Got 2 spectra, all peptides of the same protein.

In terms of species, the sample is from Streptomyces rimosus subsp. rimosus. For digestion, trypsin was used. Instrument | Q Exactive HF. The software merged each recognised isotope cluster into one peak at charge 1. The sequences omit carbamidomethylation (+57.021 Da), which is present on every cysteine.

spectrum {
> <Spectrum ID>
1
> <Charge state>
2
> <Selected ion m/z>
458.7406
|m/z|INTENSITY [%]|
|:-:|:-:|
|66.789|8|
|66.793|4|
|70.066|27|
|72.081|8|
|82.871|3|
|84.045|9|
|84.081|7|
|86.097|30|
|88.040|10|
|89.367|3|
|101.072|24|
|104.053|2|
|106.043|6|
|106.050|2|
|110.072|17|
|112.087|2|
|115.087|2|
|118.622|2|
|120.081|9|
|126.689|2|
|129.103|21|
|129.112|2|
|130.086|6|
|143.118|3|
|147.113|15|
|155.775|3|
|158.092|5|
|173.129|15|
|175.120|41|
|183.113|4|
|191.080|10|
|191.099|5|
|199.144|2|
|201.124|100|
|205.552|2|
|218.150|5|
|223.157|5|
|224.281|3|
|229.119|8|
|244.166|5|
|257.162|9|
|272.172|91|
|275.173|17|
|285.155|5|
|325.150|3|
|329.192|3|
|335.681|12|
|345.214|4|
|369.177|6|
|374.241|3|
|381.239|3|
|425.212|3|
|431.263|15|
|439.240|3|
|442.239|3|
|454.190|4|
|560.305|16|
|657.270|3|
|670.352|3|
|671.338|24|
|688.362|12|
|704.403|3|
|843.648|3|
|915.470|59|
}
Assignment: DLQEGVGAK [near certain]
Fragment matches:
72.081: imm. V
84.045: imm. E-H2O
84.081: imm. K-NH3
86.097: imm. L/I
88.040: a1
101.072: imm. Q
129.103: y1-H2O
130.086: y1-NH3
147.113: y1
201.124: a2
218.150: y2
229.119: b2
257.162: y3-H2O
275.173: y3
285.155: internal GVGA
335.681: y7-H2O²⁺
374.241: y4
431.263: y5
560.305: y6
670.352: y7-H2O
671.338: y7-NH3
688.362: y7

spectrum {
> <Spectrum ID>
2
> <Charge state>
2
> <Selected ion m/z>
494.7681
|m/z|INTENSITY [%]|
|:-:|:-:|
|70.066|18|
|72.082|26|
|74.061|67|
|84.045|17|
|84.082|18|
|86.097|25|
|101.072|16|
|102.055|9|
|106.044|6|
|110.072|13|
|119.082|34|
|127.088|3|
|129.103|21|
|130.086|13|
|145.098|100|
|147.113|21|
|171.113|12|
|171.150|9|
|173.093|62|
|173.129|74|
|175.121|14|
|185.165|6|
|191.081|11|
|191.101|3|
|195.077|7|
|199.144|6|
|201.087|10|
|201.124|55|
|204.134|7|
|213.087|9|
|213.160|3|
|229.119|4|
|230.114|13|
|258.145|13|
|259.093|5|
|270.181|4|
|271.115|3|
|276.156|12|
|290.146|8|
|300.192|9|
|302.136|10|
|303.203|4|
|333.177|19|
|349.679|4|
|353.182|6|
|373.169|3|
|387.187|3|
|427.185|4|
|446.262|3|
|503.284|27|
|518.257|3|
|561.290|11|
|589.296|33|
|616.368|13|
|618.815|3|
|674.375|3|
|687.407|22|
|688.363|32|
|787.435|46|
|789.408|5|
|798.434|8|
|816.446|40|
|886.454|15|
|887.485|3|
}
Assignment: TAEALGLGEK [near certain]
Fragment matches:
74.061: a1
84.045: imm. E-H2O
84.082: imm. K-NH3
86.097: imm. L/I
102.055: imm. E
129.103: y1-H2O
130.086: y1-NH3
145.098: a2
147.113: y1
171.113: internal LG
173.093: b2
201.087: internal AE
258.145: y2-H2O
276.156: y2
302.136: b3
333.177: y3
373.169: b4
446.262: y4
503.284: y5
616.368: y6
687.407: y7
798.434: y8-H2O
816.446: y8
887.485: y9

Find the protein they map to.
Fructose-bisphosphate aldolase (fba2, A0ABY3Z4Z8).

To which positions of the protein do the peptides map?
TAEALGLGEK (190-199), DLQEGVGAK (229-237).

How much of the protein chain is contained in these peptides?
They cover 6% of the protein, 19 of its 340 residues.